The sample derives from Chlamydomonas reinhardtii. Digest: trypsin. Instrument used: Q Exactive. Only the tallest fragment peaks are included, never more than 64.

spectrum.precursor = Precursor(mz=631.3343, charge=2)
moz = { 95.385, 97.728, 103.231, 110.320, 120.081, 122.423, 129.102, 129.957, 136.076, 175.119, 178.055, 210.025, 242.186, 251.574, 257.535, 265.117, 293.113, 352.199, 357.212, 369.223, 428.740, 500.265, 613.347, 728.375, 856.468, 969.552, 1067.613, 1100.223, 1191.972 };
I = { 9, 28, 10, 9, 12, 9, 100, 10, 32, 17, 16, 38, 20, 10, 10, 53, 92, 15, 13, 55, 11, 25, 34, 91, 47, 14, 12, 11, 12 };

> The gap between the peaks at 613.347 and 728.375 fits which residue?
The spacing of 115.028 matches aspartate (D), whose residue mass is 115.027.

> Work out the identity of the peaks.
y1+ +R (175.119); y3+ +PP (369.223); y4+ +M (500.265); y5+ +I (613.347); y6+ +D (728.375); y7+ +K (856.468); y7++ (428.740); y8+ +I (969.552); b2+ +YE (293.113); y3-NH3+ (352.199); a2+ (265.117); int IK (242.186); int IKD (357.212); Y immonium (136.076)

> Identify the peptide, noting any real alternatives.
YEIKDIMPPR, 99%

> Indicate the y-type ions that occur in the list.
y1, y3, y4, y5, y6, y7 and y8.

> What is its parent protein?
Band 7 domain-containing protein (CHLRE_19g750847v5, A0A2K3CNF3), residues 232 to 241.